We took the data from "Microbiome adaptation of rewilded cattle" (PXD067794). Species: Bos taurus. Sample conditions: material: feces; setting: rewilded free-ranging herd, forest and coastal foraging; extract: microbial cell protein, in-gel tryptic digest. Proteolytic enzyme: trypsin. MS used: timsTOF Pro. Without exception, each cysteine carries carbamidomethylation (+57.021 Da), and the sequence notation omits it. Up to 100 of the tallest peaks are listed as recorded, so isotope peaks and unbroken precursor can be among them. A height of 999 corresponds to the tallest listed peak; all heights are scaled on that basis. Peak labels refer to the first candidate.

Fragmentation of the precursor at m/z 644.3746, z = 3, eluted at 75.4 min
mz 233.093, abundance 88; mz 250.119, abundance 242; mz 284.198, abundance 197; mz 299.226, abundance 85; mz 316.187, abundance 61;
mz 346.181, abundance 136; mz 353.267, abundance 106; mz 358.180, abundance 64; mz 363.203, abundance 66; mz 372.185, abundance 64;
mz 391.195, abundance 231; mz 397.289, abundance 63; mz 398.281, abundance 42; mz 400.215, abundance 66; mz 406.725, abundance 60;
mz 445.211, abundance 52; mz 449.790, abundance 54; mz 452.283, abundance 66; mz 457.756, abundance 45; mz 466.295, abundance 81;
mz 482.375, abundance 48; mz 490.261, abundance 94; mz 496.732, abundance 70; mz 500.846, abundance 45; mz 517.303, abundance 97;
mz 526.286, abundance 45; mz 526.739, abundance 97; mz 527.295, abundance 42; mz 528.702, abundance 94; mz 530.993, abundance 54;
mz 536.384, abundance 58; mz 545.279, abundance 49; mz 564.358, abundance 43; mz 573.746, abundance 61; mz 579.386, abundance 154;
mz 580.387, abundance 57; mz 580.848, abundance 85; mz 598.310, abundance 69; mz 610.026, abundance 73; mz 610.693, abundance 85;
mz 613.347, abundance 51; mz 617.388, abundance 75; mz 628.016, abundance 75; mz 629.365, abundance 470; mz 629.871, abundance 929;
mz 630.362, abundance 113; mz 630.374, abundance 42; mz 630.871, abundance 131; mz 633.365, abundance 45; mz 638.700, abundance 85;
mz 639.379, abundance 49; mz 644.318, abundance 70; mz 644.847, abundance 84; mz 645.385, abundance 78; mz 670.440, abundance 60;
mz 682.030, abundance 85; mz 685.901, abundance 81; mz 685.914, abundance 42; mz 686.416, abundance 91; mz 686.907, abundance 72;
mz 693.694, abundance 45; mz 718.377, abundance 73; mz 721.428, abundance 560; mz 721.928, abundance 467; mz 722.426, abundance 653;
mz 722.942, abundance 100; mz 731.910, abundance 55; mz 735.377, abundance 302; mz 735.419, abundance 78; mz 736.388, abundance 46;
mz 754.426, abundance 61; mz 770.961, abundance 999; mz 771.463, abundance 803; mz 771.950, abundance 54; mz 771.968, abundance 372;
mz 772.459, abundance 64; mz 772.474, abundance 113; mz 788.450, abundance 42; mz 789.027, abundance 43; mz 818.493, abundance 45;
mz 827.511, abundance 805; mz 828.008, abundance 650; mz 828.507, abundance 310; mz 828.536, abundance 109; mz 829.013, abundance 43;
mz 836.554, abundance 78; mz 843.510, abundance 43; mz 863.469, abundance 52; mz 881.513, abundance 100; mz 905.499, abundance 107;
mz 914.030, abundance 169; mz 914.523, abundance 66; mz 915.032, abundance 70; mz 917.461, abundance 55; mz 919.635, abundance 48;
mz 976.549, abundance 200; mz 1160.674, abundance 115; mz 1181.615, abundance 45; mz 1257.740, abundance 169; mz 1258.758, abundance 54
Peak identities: [(735.377, "y6"), (863.469, "y7 +K"), (976.549, "y8 +L"), (1160.674, "y10 +AL"), (580.848, "y10++"), (1257.740, "y11 +P"), (629.365, "y11++"), (685.914, "y12++ +L"), (721.428, "y13++ +A"), (770.961, "y14++ +V"), (827.511, "y15++ +L"), (391.195, "b3 +NYL"), (490.261, "b4 +V"), (818.493, "y15-H2O++"), (754.426, "b7-NH3"), (250.119, "a2"), (363.203, "a3"), (638.700, "p-NH3+++"), (284.198, "internal LVA"), (721.928, "y13++ iso1"), (722.426, "y13++ iso2"), (771.463, "y14++ iso1"), (771.968, "y14++ iso2"), (772.474, "y14++ iso3"), (828.008, "y15++ iso1"), (828.507, "y15++ iso2"), (829.013, "y15++ iso3")]
Shortlist:
1. NYLVALPALLKFPSTQR (high, 99%)
Calculated mass: 1930.1040 Da; Precursor neutral mass: 1930.102 Da; Order not shown by the fragments: N1-Y2, A8-L9, F12-R17